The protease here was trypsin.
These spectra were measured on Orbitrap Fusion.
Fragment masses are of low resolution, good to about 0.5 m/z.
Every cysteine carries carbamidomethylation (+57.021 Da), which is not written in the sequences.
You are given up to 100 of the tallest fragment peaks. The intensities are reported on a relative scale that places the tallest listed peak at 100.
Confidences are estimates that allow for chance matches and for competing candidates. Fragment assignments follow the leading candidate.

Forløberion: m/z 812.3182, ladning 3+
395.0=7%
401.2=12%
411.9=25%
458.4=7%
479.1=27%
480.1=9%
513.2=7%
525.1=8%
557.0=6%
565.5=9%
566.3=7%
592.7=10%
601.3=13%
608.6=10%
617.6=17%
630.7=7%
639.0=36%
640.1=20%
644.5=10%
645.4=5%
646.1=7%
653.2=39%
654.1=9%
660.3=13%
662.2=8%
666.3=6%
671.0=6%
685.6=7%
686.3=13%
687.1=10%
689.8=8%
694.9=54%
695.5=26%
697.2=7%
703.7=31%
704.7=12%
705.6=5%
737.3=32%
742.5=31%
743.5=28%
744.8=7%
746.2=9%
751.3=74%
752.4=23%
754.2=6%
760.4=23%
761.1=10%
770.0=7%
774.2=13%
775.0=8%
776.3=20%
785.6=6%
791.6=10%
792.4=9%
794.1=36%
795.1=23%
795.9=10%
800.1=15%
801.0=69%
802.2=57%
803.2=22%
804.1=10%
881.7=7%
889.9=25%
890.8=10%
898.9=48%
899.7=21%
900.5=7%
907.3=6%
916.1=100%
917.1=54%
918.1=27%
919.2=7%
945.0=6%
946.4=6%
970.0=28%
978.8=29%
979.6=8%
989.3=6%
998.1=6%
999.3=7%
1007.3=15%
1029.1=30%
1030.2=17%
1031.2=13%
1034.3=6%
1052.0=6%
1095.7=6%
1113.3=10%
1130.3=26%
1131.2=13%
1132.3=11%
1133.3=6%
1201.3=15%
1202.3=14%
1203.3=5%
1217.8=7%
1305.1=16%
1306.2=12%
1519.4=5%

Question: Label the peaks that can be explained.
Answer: [(479.1, "y4+"), (639.0, "y5+"), (802.2, "y6+"), (916.1, "y7+"), (1130.3, "y9+"), (1201.3, "y10+"), (601.3, "y10++"), (774.2, "b7+"), (617.6, "b11++"), (653.2, "b12++"), (703.7, "b13++"), (1519.4, "b14+"), (760.4, "b14++"), (898.9, "b16++"), (978.8, "b17++"), (1007.3, "b18++"), (1113.3, "y9-NH3+"), (608.6, "b11-H2O++"), (694.9, "b13-H2O++"), (751.3, "b14-H2O++"), (889.9, "b16-H2O++"), (746.2, "y12++ or a7+"), (480.1, "y4+ iso1"), (775.0, "b7+ iso1"), (803.2, "y6+ iso1"), (917.1, "y7+ iso1"), (1131.2, "y9+ iso1"), (1202.3, "y10+ iso1")]

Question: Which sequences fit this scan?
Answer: CGSHAFNGNCEATLNYCGSCR
Reliability: 0.99

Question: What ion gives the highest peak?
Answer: Identity of m/z 916.1: y7+ - the last 7 residues (NYCGSCR), charge 1+.

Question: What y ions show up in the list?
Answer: y4, y5, y6, y7, y9 and y10.